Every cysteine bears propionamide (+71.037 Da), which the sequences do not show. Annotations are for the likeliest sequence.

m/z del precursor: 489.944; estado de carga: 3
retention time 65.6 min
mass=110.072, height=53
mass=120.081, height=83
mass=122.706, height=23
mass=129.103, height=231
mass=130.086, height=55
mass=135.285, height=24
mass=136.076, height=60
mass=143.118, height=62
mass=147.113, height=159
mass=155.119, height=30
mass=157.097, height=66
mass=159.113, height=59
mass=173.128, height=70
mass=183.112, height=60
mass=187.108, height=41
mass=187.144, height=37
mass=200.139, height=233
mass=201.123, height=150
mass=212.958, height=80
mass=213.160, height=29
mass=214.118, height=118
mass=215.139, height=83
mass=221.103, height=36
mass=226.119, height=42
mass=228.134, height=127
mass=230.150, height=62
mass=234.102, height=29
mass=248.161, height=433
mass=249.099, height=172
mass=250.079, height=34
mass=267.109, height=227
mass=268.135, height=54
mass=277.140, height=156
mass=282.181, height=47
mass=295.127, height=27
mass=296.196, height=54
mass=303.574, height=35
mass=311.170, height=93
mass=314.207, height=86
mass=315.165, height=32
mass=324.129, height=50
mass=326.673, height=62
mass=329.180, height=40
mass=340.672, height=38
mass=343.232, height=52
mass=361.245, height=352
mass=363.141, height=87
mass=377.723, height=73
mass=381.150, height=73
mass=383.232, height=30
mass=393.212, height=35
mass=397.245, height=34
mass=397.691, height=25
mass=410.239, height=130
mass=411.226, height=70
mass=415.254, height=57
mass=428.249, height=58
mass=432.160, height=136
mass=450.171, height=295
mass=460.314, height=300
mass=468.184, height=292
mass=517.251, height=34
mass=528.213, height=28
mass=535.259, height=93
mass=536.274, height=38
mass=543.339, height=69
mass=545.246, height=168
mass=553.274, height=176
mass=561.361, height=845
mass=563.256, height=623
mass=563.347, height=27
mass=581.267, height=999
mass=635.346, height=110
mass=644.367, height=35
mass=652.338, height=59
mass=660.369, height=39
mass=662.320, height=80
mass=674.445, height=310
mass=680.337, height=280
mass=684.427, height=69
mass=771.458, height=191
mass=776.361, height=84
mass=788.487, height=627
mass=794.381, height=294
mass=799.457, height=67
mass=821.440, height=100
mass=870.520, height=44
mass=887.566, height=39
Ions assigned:
ion	m/z
y(1) +K	147.113
y(2) +T	248.161
y(3) +L	361.245
y(4) +V	460.314
y(5) +T	561.361
y(6) +I	674.445
y(7) +N	788.487
b(2) +EH	267.109
b(3) +G	324.129
b(4) +G	381.150
b(5) +S	468.184
b(6) +I	581.267
b(7) +V	680.337
b(7) 2+	340.672
b(8) +N	794.381
b(8) 2+	397.691
y(1)-H2O	129.103
y(1)-NH3	130.086
y(2)-H2O	230.150
y(3)-H2O	343.232
y(7)-NH3	771.458
b(2)-H2O	249.099
b(4)-H2O	363.141
b(5)-H2O	450.171
b(6)-H2O	563.256
b(7)-H2O	662.320
a(6)	553.274
a(7)	652.338
internal SI-CO	173.128
internal SI-H2O	183.112
internal IT-CO	187.144
internal NI-CO	200.139
internal SI	201.123
internal IV	213.160
internal VN	214.118
internal IT	215.139
internal NI	228.134
internal ITV-H2O	296.196
internal NIT-H2O	311.170
internal ITV	314.207
internal GGSI	315.165
internal NIT	329.180
internal TVLT	415.254
internal VNIT	428.249
imm. H	110.072
Best candidate: EHGGSIVNITVLTK
Confidence in the match: 0.99
Mods: none
Formula: C64H110N18O21
Share of listed intensity explained: 77%
Backbone bonds with an ion: 12 of 13
From protein: Peroxisomal trans-2-enoyl-CoA reductase (PECR, A0AAA9TJG9)
Residues: 151-164
Organism: Bos taurus
Precursor neutral mass: 1466.810 Da

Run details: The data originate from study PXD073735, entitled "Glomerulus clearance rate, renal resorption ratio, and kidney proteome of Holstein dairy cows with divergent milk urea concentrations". Sampled organism(s): Bos taurus. Conditions of this sample: strain: German Holstein; material: kidney cortex and medulla; medium: total mixed ration, 15% crude protein. The digest was prepared with trypsin. The instrument was Q Exactive HF.